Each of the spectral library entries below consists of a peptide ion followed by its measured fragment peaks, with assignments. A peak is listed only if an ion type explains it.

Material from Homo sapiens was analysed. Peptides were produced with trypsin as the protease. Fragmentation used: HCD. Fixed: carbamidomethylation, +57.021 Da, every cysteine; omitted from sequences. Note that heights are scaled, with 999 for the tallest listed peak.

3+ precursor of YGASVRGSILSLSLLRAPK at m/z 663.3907
129.103 146 y1-H2O
136.076 596 Imm-Y
147.113 155 y1
173.129 100 internal-SI-CO
201.124 153 internal-SI
221.092 268 b2
244.169 130 y2
471.311 72 y4
584.390 232 y5
697.477 254 y6
784.503 999 y7
891.467 570 b9
984.622 608 y9
Confidence: 99%